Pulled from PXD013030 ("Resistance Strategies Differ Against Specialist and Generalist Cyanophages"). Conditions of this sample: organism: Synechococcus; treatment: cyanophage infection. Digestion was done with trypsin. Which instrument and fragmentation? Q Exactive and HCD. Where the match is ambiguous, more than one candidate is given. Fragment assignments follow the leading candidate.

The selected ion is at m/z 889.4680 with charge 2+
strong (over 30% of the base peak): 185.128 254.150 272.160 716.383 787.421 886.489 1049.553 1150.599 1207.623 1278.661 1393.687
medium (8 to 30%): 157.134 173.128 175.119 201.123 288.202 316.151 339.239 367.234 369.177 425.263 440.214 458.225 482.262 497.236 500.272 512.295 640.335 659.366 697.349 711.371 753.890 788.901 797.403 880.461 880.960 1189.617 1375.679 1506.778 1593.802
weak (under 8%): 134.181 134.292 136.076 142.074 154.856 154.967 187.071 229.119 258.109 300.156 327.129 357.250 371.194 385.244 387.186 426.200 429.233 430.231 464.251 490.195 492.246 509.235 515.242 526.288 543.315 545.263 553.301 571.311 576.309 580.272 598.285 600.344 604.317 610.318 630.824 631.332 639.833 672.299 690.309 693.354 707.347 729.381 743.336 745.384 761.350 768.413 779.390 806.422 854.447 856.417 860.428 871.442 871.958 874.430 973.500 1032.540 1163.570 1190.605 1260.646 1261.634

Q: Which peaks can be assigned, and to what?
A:
ion	m/z
y1 +R	175.119
y2 +L	288.202
y3 +H	425.263
y4 +S	512.295
y5 +F	659.366
y6 +G	716.383
y7 +A	787.421
y8 +V	886.489
y9 +Y	1049.553
y10 +T	1150.599
y11 +G	1207.623
y11^2	604.317
y12 +A	1278.661
y12^2	639.833
y13 +D	1393.687
y13^2	697.349
y14 +I	1506.778
y14^2	753.890
y15 +S	1593.802
y15^2	797.403
b2 +AL	185.128
b3 +S	272.160
b4 +I	385.244
b5 +D	500.272
b6 +A	571.311
b8 +GT	729.381
y11-H2O	1189.617
y11-NH3	1190.605
y12-H2O	1260.646
y12-NH3	1261.634
y12-H2O^2	630.824
y13-H2O	1375.679
b3-H2O	254.150
b4-H2O	367.234
b5-H2O	482.262
b6-H2O	553.301
b7-H2O	610.318
b8-H2O	711.371
b9-H2O	874.430
b10-H2O	973.500
a2	157.134
a4	357.250
a6	543.315
prec-H2O^2	880.461
prec-NH3^2	880.960
LS-CO internal	173.128
DA internal	187.071
LS internal	201.123
ID internal	229.119
IDA internal	300.156
SID internal	316.151
SIDA internal	387.186
LSID internal	429.233
immonium Y	136.076
y12-H2O^2 iso1	631.332
y12^2 iso1	640.335

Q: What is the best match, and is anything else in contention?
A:
#1 ALSIDAGTYVAGFSHLR, high